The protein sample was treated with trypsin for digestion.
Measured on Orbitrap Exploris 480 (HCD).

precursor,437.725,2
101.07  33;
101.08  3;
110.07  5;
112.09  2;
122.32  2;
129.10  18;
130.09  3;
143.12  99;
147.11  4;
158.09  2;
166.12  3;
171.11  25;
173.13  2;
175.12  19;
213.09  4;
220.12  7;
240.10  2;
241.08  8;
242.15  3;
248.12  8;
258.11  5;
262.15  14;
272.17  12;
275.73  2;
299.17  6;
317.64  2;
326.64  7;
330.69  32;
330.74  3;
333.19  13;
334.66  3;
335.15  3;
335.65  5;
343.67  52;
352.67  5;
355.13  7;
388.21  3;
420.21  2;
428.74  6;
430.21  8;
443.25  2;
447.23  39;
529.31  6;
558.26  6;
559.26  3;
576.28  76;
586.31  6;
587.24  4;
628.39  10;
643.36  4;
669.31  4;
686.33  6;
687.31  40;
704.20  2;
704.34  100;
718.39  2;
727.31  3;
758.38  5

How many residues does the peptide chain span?
Length: 8 residues.

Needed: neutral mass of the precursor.
873.435 Da; that is (m/z − 1.00728) times 2.

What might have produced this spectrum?
GLQENASR
Estimated probability: 0.99

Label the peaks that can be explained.
101.07: imm(Q), 112.09: imm(R-NH3), 143.12: a2, 158.09: y1-NH3, 171.11: b2, 175.12: y1, 240.10: int. QE-H2O, 242.15: int. LQ, 258.11: int. QE, 262.15: y2, 299.17: b3, 333.19: y3, 343.67: y6-H2O^2+, 352.67: y6^2+, 430.21: y4-NH3, 447.23: y4, 558.26: y5-H2O, 559.26: y5-NH3, 576.28: y5, 686.33: y6-H2O, 687.31: y6-NH3, 704.34: y6